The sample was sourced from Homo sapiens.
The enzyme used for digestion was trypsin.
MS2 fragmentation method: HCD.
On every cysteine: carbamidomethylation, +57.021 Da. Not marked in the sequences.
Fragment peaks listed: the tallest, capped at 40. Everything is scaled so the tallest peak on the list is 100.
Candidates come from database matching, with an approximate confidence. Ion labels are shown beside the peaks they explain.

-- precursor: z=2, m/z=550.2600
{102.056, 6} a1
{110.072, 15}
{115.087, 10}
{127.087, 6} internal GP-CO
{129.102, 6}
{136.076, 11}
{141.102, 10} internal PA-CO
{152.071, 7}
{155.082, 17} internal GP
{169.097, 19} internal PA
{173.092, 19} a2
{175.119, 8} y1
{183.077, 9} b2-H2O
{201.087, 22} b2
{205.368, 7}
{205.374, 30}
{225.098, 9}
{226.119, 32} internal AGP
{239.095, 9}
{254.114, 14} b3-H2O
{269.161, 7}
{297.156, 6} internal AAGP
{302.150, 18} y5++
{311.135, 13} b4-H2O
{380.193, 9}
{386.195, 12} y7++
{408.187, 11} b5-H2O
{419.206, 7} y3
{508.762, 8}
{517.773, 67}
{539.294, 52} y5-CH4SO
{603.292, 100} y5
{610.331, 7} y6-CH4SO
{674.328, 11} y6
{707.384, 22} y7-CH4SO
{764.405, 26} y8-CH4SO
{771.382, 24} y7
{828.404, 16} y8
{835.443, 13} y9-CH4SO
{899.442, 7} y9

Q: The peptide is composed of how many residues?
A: It contains 11 residues.

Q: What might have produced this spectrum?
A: EAAGPAPSPM[+15.9949]R
Reliability: very likely

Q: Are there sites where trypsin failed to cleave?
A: No.

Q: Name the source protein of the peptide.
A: Cell division cycle protein 20 homolog (CDC20, Q12834), residues 34 to 44.

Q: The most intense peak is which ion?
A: m/z 603.292 is labelled y5, which refers to the last 5 residues (PSPMR), charge 1+.